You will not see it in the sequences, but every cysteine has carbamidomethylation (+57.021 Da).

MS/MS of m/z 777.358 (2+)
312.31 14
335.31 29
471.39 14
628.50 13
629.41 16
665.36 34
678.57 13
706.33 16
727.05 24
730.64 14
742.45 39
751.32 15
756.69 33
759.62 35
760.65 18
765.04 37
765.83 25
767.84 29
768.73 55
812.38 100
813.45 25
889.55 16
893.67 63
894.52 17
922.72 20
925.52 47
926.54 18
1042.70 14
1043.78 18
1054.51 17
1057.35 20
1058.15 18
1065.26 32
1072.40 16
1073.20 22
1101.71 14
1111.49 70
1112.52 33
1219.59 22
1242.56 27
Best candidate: TPLMGEIFNTDCR [confident, 99%]
Modified residues: only the fixed ones
Monoisotopic mass: 1552.7014 Da
Bond coverage: 9 of 12
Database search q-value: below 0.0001
Observed mass: 1552.701 Da
What each peak is:
312.31 14 b3
335.31 29 y2
471.39 14 n/a
628.50 13 n/a
629.41 16 b6
665.36 34 y5
678.57 13 y11^2+
706.33 16 n/a
727.05 24 y12^2+
730.64 14 n/a
742.45 39 b7
751.32 15 n/a
756.69 33 n/a
759.62 35 n/a
760.65 18 n/a
765.04 37 n/a
765.83 25 n/a
767.84 29 n/a
768.73 55 p-18^2+
812.38 100 y6
813.45 25 y6 M+1
889.55 16 b8
893.67 63 n/a
894.52 17 n/a
922.72 20 n/a
925.52 47 y7
926.54 18 y7 M+1
1042.70 14 n/a
1043.78 18 n/a
1054.51 17 y8
1057.35 20 n/a
1058.15 18 n/a
1065.26 32 n/a
1072.40 16 n/a
1073.20 22 n/a
1101.71 14 n/a
1111.49 70 y9
1112.52 33 y9 M+1
1219.59 22 b11
1242.56 27 y10

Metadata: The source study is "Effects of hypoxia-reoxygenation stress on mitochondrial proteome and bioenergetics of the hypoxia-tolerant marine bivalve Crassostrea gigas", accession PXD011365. This sample is of Magallana gigas origin. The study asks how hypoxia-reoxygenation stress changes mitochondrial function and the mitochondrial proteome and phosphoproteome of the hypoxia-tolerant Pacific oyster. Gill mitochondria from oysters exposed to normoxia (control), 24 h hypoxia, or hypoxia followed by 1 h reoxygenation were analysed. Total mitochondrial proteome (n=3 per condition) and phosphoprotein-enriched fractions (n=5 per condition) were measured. Sample details: material: gill mitochondria; extract: phosphoprotein-enriched mitochondrial proteins. The proteins underwent trypsin digestion. The fragment scans are low resolution (about ±0.5 m/z).